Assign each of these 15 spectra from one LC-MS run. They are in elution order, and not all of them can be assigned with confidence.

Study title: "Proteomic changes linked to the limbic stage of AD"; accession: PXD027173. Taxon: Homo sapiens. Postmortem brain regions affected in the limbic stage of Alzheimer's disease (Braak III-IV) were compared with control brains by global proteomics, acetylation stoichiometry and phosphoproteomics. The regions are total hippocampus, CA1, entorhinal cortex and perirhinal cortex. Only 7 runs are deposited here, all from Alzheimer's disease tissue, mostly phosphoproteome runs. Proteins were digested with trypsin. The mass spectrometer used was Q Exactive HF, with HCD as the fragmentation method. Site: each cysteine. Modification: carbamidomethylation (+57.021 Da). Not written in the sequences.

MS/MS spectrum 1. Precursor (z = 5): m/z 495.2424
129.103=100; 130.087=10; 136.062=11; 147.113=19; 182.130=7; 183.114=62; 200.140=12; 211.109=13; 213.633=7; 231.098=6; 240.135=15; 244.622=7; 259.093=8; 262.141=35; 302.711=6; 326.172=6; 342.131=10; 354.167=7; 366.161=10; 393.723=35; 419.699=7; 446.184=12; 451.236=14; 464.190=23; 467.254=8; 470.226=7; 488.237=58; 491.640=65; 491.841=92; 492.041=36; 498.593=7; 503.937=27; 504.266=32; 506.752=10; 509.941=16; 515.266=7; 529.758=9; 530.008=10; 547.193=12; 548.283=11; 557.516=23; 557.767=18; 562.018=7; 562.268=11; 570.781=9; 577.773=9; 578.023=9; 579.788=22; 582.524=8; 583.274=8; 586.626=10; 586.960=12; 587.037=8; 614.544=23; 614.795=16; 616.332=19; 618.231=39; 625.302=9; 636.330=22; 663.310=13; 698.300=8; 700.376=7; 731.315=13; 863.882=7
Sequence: QVEKN[Deamidated]DDDQKIEQDGIKPEDK, strong, 85%; Q[Deamidated]VEKNDDDQKIEQDGIKPEDK, very weak, 10%
Localization is not certain.
Precursor mass error: +3.7 ppm
Share of listed intensity explained: 61%
Bond coverage: 14 of 20
Stretches of unproven order: Q1-K4, N5-D6, G15-I16, P18-E19
Interpreted peaks for the leading candidate:
y1-H2O	129.10
y1-NH3	130.09
y1	147.11
a2	200.14
b2-NH3	211.11
y4^2+	244.62
y2	262.14
internal PED	342.13
y7^2+	393.72
y8^2+	451.24
b8-H2O^2+	464.19
y12^3+	467.25
y4-H2O	470.23
y4	488.24
p-H2O^5+	491.64
p-NH3^5+	491.84
p-NH3^5+ iso1	492.04
y9-NH3^2+	506.75
y13^3+	509.94
y9^2+	515.27
y14^3+	548.28
y10-H2O^2+	570.78
y10^2+	579.79
b5-NH3	583.27
y15^3+	586.63
y15^3+ iso1	586.96
y5	616.33
y11^2+	636.33
y17^3+	663.31
b6-NH3	698.30
y12^2+	700.38
b15-NH3^2+	863.88

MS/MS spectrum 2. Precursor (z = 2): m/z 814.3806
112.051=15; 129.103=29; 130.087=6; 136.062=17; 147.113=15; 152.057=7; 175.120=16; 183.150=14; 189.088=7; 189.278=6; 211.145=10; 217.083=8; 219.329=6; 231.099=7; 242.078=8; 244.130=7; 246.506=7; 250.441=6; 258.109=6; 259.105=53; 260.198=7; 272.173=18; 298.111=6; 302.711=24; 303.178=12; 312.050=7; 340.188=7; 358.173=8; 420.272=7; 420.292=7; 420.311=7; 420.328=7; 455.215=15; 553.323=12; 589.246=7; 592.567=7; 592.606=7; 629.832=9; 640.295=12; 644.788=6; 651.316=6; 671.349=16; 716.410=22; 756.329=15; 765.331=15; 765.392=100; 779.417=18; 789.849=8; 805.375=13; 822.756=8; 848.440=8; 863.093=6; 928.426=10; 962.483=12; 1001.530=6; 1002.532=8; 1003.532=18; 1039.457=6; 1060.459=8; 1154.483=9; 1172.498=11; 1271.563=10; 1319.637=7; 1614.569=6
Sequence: PIEDINS[Phospho]PEHIQR, very strong, 99%
Precursor mass error: +3.9 ppm
Share of listed intensity explained: 33%
Bond coverage: 8 of 12
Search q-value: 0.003
Stretches of unproven order: P1-I2, N6-S7, P8-E9, H10-I11
Interpreted peaks:
y1	175.12
a2	183.15
b2	211.15
y2	303.18
b3	340.19
b4	455.22
y4	553.32
y10^2+	644.79
p-H3PO4^2+	765.39
y6	779.42
p-H2O^2+	805.38
y7-H3PO4	848.44
y8-H3PO4	962.48
y8	1060.46
y11-H3PO4	1319.64

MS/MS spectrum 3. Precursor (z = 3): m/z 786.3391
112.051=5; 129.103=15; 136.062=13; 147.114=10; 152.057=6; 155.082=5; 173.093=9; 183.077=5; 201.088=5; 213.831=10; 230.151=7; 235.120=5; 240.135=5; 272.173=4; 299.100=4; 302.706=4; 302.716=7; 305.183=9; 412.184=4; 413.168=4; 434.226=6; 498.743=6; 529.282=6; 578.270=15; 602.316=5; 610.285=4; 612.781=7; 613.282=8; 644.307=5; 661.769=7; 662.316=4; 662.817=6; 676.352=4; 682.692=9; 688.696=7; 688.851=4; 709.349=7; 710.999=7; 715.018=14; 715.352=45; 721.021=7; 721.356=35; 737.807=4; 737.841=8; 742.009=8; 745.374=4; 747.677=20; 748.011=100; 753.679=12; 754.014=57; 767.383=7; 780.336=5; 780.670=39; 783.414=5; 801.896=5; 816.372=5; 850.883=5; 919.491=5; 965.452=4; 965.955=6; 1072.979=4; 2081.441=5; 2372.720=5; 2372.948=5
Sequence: EAETKS[Phospho]PLVS[Phospho]PSKS[Phospho]LEEGTK, moderate, 75%; EAETKS[Phospho]PLVS[Phospho]PS[Phospho]KSLEEGTK, very weak, 25%
Localization is not certain.
Interpreted peaks for the leading candidate:
y1-H2O	129.10
y1	147.11
a2	173.09
b2-H2O	183.08
b2	201.09
y2-H2O	230.15
y3	305.18
b4-H2O	413.17
y4	434.23
y10-H3PO4^2+	529.28
y10^2+	578.27
y11-H3PO4^2+	612.78
y11-H3PO4^2+ iso1	613.28
y11^2+	661.77
y12-H3PO4^2+	662.32
y12-H3PO4^2+ iso1	662.82
y6	676.35
y7-H3PO4	745.37
p-H3PO4^3+	753.68
y14-H3PO4^2+	767.38
p-H2O^3+	780.34
p-NH3^3+	780.67
y14^2+	816.37
y15-H3PO4^2+	850.88
y17-H3PO4^2+	965.45
y17-H3PO4^2+ iso1	965.96

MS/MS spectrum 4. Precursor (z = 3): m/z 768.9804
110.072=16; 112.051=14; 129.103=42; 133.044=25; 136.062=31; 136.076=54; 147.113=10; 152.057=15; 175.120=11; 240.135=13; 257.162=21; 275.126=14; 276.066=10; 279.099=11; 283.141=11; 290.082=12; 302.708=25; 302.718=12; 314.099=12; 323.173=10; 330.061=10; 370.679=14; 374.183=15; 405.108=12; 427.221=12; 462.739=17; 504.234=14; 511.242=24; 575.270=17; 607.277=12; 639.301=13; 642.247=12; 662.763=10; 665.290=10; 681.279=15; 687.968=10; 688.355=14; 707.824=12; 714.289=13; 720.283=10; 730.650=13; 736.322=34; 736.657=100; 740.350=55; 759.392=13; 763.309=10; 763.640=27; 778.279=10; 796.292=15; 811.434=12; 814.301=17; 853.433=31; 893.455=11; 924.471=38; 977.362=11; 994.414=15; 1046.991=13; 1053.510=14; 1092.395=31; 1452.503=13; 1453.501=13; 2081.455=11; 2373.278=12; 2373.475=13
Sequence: KQS[Phospho]DSSTYDCEAITQHHAF, weak, 45%; KQSDS[Phospho]STYDCEAITQHHAF, very weak, 35%; KQSDSS[Phospho]TYDCEAITQHHAF, very weak, 10%
Localization is not certain.
Interpreted peaks for the leading candidate:
imm H	110.07
imm C(cam)	133.04
imm Y	136.08
b2-NH3	240.14
b2	257.16
internal HH	275.13
internal DC	276.07
internal YD	279.10
internal CE	290.08
y6^2+	370.68
y3	374.18
internal DCE	405.11
y7^2+	427.22
y8^2+	462.74
internal TQHH	504.23
y4	511.24
y10^2+	607.28
y5	639.30
b11-H3PO4^2+	642.25
p-H3PO4^3+	736.32
y6	740.35
p-NH3^3+	763.31
p-NH3^3+ iso1	763.64
b7-H2O	796.29
b7	814.30
y7	853.43
y8	924.47
b8	977.36
b9-H3PO4	994.41
y9	1053.51
b9	1092.40
b12	1452.50
b12 iso1	1453.50

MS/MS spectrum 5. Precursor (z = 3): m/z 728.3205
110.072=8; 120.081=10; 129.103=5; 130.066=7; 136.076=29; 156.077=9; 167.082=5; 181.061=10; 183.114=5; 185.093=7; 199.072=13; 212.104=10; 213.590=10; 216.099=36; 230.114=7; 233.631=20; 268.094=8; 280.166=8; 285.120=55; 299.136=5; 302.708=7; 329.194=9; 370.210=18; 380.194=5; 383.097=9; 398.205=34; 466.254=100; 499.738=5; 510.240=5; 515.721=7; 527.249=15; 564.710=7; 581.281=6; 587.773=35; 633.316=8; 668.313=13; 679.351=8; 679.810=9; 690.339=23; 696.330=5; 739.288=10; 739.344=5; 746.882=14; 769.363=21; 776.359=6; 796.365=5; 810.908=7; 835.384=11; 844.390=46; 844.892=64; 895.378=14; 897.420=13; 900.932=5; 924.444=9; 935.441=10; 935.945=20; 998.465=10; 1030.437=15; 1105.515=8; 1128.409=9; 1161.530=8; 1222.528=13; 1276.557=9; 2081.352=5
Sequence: SQS[Phospho]LPNSLDYTQTSDPGRH, very strong, 99%
Precursor mass error: +3.1 ppm
Share of listed intensity explained: 65%
Bond coverage: 12 of 18
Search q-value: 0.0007
Stretches of unproven order: S1-Q2, P5-L8, P16-R18
Interpreted peaks:
imm H	110.07
imm Y	136.08
y1	156.08
b2-NH3	199.07
internal PN	212.10
b2	216.10
internal TQ	230.11
y4^2+	233.63
b3-H3PO4	285.12
internal PNS	299.14
b3	383.10
b4-H3PO4	398.21
y4	466.25
y9^2+	499.74
internal PNSLD	527.25
y5	581.28
y6	668.31
b7-H3PO4	696.33
y7	769.36
y15-H2O^2+	835.38
y15^2+	844.39
y15^2+ iso1	844.89
y8	897.42
y16^2+	900.93
b9-H3PO4	924.44
y17-H3PO4^2+	935.44
y17-H3PO4^2+ iso1	935.95
y9	998.47
y10	1161.53
y11	1276.56

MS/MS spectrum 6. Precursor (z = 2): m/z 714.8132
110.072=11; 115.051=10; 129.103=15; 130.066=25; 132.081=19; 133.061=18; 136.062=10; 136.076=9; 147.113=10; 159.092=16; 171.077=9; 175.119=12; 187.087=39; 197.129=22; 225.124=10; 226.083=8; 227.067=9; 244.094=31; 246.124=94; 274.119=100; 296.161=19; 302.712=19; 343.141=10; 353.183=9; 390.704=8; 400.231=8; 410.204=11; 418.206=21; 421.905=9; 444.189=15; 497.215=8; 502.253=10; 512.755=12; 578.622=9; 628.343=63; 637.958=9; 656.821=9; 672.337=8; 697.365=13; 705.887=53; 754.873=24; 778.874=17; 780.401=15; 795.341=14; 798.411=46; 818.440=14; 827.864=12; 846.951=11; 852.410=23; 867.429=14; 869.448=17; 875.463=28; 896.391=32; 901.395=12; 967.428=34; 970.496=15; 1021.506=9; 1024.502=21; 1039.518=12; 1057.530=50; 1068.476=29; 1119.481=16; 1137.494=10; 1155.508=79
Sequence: SWSTATS[Phospho]PLGGER, very strong, 99%
Precursor mass error: +2.5 ppm
Share of listed intensity explained: 53%
Bond coverage: 8 of 12
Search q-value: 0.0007
Stretches of unproven order: S1-W2, P8-L9, G10-E12
Interpreted peaks:
internal GG	115.05
imm W	159.09
y1	175.12
internal GGE-H2O	226.08
internal GGE	244.09
a2	246.12
b2	274.12
b3-H2O	343.14
y4	418.21
b4-H2O	444.19
y6	628.34
y7-H3PO4	697.37
y7	795.34
y8-H3PO4	798.41
y9-H3PO4	869.45
y8	896.39
y9	967.43
y10-H3PO4	970.50
y11-H3PO4	1057.53
y10	1068.48
y11-H2O	1137.49
y11	1155.51

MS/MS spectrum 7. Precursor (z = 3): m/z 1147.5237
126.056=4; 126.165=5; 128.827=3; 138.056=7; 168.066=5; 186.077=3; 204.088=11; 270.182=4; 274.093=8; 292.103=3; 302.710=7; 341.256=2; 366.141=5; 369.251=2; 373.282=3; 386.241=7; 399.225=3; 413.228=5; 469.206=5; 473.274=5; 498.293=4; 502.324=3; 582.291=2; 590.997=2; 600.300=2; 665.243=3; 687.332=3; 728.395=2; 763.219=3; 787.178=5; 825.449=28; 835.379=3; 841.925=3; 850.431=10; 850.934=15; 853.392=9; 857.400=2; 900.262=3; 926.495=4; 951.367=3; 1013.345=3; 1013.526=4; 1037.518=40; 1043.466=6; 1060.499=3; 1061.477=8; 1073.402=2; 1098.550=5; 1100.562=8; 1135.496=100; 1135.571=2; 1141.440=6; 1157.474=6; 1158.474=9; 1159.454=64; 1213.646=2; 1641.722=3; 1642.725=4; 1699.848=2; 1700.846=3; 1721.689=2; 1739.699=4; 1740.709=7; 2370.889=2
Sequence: VGIVEPSS[Phospho]ATSGDSDDAAPSGSGTLSSTPPSASPAAK as its M+2 isotope, very weak, 20%; VGIVEPS[Phospho]SATSGDSDDAAPSGSGTLSSTPPSASPAAK as its M+2 isotope, very weak, 20%; VGIVEPSSATS[Phospho]GDSDDAAPSGSGTLSSTPPSASPAAK as its M+2 isotope, very weak, 20%; VGIVEPSSATSGDS[Phospho]DDAAPSGSGTLSSTPPSASPAAK as its M+2 isotope, very weak, 15%; other, very weak, 25%
Localization is not certain.
Interpreted peaks for the leading candidate:
b3	270.18
a4	341.26
b4	369.25
y4	386.24
y9^2+	413.23
y5	473.27
b5	498.29
y8	728.40
y9	825.45
y19-NH3^2+	841.93
y19^2+	850.43
y19^2+ iso1	850.93
y10	926.50
y11	1013.53
y12	1100.56
y13	1213.65
y35^2+	1641.72
y19	1699.85
y19 iso1	1700.85
b18-H2O	1721.69
b18	1739.70
b18 iso1	1740.71

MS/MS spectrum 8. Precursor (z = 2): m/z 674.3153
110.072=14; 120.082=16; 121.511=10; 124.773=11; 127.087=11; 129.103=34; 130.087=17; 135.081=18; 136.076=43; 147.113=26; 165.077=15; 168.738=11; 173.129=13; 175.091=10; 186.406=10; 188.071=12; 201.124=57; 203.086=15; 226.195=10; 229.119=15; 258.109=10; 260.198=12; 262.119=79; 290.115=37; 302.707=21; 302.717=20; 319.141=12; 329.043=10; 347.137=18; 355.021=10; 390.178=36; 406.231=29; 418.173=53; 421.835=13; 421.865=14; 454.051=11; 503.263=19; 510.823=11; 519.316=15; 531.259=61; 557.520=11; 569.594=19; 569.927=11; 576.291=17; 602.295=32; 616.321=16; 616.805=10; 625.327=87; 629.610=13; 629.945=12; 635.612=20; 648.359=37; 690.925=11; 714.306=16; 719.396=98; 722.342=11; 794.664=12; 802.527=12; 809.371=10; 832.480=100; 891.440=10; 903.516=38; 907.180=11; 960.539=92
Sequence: GS[Phospho]YGALAEITASK, very strong, 99%
Precursor mass error: +3.1 ppm
Share of listed intensity explained: 52%
Bond coverage: 8 of 12
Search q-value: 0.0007
Stretches of unproven order: G1-Y3, T10-S12
Interpreted peaks:
y1-H2O	129.10
y1-NH3	130.09
imm Y	136.08
y1	147.11
b3-H3PO4	290.12
b4-H3PO4	347.14
y4	406.23
b5-H3PO4	418.17
y5	519.32
b6-H3PO4	531.26
b7-H3PO4	602.30
p-H3PO4^2+	625.33
y6	648.36
y7	719.40
y8	832.48
y9	903.52
y10	960.54

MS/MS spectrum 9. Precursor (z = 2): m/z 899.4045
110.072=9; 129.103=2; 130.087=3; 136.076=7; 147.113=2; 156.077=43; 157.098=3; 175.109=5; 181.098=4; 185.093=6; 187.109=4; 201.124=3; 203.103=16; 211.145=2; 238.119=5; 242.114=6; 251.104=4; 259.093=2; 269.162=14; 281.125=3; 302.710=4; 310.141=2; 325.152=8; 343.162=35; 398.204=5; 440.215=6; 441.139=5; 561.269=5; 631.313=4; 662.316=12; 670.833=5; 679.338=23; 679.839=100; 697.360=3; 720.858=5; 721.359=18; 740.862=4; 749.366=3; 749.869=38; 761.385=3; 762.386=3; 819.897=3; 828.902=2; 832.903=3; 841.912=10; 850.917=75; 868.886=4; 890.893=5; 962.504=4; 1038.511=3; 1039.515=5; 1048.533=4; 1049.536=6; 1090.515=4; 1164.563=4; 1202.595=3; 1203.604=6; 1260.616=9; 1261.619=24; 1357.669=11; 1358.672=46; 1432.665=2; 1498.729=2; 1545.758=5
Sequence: TTGT[Phospho]PPDSSLVTYELH, very strong, 99%
Precursor mass error: +4.2 ppm
Share of listed intensity explained: 36%
Bond coverage: 10 of 15
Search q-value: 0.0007
Stretches of unproven order: G3-T4, P6-D7, S8-L10
Interpreted peaks:
imm H	110.07
imm Y	136.08
y1	156.08
a2	175.11
b2-H2O	185.09
b2	203.10
b3-H2O	242.11
y2	269.16
internal PPD	310.14
b4-H3PO4	343.16
y3	398.20
b5-H3PO4	440.22
b4	441.14
y4	561.27
y5	662.32
y12^2+	679.34
y13-H3PO4^2+	720.86
y14-H3PO4^2+	749.37
y6	761.39
p-NH3^2+	890.89
b11-H3PO4	1038.51
y9	1048.53
y11	1260.62
y12	1357.67

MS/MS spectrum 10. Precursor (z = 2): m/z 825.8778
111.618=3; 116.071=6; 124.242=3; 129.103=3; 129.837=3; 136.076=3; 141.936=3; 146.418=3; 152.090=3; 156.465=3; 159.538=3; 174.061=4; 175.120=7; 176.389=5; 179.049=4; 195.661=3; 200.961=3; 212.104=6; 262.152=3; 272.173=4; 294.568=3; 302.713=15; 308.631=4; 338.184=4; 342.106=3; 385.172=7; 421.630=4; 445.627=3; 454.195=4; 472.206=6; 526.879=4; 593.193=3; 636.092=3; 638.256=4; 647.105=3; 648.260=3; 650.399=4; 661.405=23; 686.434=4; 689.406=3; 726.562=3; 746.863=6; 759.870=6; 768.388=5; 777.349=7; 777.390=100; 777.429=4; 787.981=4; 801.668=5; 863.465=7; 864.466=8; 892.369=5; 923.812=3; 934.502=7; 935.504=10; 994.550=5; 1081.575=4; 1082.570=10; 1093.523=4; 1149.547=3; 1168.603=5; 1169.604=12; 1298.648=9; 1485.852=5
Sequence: T[Phospho]ATESFASDPILYR, weak, 50%; TAT[Phospho]ESFASDPILYR, weak, 45%
Localization is not certain.
Interpreted peaks for the leading candidate:
imm Y	136.08
y1	175.12
y2	338.18
b4-H3PO4	385.17
b5-H3PO4	472.21
y5	661.41
b8-H3PO4	777.35
y7	863.47
y7 iso1	864.47
b9-H3PO4	892.37
y8	934.50
y9	1081.58
y10	1168.60

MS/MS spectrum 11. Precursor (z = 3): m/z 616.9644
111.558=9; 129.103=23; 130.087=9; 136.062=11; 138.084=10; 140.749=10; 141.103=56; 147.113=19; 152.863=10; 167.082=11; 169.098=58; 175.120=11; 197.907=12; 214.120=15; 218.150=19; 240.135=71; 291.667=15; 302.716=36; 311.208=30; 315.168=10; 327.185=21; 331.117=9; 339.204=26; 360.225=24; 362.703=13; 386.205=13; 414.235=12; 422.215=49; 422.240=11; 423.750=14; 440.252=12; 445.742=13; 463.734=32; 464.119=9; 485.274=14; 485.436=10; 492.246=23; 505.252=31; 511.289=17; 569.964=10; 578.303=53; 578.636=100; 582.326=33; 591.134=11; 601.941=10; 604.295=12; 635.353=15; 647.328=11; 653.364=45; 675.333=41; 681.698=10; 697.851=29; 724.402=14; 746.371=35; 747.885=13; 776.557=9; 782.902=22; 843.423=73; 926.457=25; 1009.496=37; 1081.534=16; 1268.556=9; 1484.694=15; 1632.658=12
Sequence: PAAVTAAAATT[Phospho]PAAEDAAAK, very strong, 98%
Precursor mass error: +2.6 ppm
Share of listed intensity explained: 53%
Bond coverage: 15 of 19
Stretches of unproven order: P1-A2, T10-T11, E15-D16
Interpreted peaks:
y1-H2O	129.10
y1-NH3	130.09
a2	141.10
y1	147.11
b2	169.10
internal AAA	214.12
y2	218.15
b3	240.14
a4	311.21
internal TAAA	315.17
b4	339.20
y4	360.23
y9^2+	422.22
b5-H2O	422.24
b5	440.25
y10-H3PO4^2+	463.73
b6	511.29
b7	582.33
y6	604.30
b8-H2O	635.35
b8	653.36
y7	675.33
b9	724.40
y8	746.37
y9	843.42
y10-H3PO4	926.46

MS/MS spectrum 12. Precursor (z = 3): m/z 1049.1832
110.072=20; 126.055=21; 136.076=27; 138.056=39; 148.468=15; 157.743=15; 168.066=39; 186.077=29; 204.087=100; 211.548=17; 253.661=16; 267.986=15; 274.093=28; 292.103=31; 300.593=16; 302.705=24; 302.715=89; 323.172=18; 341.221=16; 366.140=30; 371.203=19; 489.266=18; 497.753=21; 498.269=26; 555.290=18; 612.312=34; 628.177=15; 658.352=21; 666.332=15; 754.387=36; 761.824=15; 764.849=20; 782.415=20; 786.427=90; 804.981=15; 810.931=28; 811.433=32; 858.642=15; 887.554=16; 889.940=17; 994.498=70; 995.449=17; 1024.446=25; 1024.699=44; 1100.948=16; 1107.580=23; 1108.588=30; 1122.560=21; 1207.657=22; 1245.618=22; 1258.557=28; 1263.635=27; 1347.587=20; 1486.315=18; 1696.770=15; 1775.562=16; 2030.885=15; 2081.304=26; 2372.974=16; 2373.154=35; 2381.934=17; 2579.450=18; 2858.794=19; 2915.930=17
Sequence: NLVHGPPAPPQVGADGLY[Phospho]SSLPN[Deamidated]GLGGPPER as its M+1 isotope, strong, 90%
Share of listed intensity explained: 32%
Bond coverage: 11 of 30
Stretches of unproven order: N1-A8, P9-Q11, G13-G16, Y18-S20, P22-N23, G24-L25, P28-R31
Interpreted peaks:
imm H	110.07
imm Y	136.08
internal PPQ	323.17
y10^2+	497.75
y4	498.27
y5	555.29
y6	612.31
b16^2+	754.39
y8	782.42
b8	786.43
b17^2+	810.93
b17^2+ iso1	811.43
y10	994.50
y11	1107.58
b11	1108.59
b12	1207.66
y13-H2O	1263.64

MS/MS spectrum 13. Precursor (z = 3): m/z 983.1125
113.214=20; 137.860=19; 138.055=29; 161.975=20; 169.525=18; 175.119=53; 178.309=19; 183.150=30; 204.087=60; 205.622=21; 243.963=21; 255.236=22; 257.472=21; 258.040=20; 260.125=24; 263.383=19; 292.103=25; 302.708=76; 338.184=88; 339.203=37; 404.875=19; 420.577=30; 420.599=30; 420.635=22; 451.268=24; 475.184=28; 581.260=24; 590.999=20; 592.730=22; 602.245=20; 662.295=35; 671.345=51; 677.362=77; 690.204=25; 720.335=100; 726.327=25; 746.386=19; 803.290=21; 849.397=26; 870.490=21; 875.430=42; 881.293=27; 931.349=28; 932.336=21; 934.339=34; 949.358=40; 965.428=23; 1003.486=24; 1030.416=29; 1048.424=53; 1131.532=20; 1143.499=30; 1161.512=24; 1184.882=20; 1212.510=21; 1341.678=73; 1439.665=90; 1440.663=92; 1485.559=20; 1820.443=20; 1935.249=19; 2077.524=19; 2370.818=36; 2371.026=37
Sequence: QTSCDDIEVLSTGTPLQQES[Phospho]PELYR as its M+1 isotope, very strong, 99%
Share of listed intensity explained: 50%
Bond coverage: 8 of 24
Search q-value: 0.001
Stretches of unproven order: Q1-E8, S11-T14, P15-S20, P21-E22
Interpreted peaks:
y1	175.12
internal TGT	260.13
y2	338.18
internal PLQ	339.20
y3	451.27
y11-H3PO4^2+	671.35
y5	677.36
b6-NH3	690.20
y11^2+	720.34
y6-H3PO4	746.39
b7-NH3	803.29
y7-H3PO4	875.43
b8-H2O	931.35
b8-NH3	932.34
b8	949.36
y8-H3PO4	1003.49
b9-H2O	1030.42
b9	1048.42
b10-H2O	1143.50
b10	1161.51
y11-H3PO4	1341.68
y11	1439.67
y11 iso1	1440.66

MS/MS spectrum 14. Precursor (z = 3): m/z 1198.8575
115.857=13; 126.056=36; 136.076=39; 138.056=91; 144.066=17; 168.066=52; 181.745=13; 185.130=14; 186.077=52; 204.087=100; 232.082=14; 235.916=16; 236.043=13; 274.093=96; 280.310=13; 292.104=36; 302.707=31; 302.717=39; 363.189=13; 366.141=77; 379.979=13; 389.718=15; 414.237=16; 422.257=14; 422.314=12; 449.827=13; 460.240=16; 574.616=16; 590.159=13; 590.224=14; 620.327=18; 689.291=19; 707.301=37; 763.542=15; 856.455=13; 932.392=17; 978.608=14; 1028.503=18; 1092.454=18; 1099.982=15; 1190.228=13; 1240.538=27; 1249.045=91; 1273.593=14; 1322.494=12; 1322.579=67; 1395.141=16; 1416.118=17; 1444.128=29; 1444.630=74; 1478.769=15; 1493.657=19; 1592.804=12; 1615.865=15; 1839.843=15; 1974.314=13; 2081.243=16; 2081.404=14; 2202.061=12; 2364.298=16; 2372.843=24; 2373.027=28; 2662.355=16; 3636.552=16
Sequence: GSYN[Deamidated]GQVGWFPSNY[Phospho]VTEEGDSPLGDHVGSLSEK as its M+1 isotope, weak, 45%; GSYNGQVGWFPSNYVTEEGDS[Phospho]PLGDHVGSLSEK as its M+2 isotope, very weak, 35%; other, very weak, 20%
Interpreted peaks for the leading candidate:
imm Y	136.08
y3	363.19
b6-H2O	590.22
y6	620.33
b7-H2O	689.29
b7	707.30
y8	856.46
b9-H2O	932.39
y10	1028.50
y20^2+	1099.98
y23-NH3^2+	1240.54
y23^2+	1249.05
y24^2+	1322.58
y26^2+	1444.13
y26^2+ iso1	1444.63
y27^2+	1493.66
y18-NH3	1839.84

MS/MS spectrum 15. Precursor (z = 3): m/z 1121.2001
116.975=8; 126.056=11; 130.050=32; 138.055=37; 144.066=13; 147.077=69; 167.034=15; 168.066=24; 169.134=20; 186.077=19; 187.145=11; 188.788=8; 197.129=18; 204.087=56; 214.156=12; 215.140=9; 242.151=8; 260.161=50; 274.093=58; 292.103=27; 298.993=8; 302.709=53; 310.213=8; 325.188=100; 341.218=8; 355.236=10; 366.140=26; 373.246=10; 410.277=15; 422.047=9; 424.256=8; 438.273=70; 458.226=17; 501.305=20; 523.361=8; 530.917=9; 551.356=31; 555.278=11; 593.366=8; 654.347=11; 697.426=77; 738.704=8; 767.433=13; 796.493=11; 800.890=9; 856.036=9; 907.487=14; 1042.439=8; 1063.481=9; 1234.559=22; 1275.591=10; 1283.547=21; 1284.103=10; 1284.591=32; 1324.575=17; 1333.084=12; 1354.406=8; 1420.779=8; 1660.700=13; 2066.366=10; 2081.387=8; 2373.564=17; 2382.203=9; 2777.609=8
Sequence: TLENPVLAS[Phospho]PPKEDEDGASEENYVPVQLLQ, strong, 85%; TLENPVLASPPKEDEDGAS[Phospho]EENYVPVQLLQ, very weak, 5%
Localization is not certain.
Precursor mass error: +4.0 ppm
Share of listed intensity explained: 53%
Bond coverage: 11 of 29
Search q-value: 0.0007
Stretches of unproven order: T1-L2, E3-N4, A8-Y23, P25-V26
Interpreted peaks for the leading candidate:
y1-NH3	130.05
y1	147.08
a2	187.15
b2-H2O	197.13
b2	215.14
y2-H2O	242.15
y2	260.16
internal PVL	310.21
internal PVQ	325.19
internal VQL	341.22
y3-H2O	355.24
y3	373.25
internal NPVL	424.26
internal PVQL	438.27
b4	458.23
y4	501.31
internal PVQLL	551.36
b5	555.28
b6	654.35
y6	697.43
b7	767.43
y7	796.49
b9-H3PO4	907.49
b23-H3PO4^2+	1234.56
b23^2+	1283.55
b24-H3PO4^2+	1284.10
b24-NH3^2+	1324.58
b24^2+	1333.08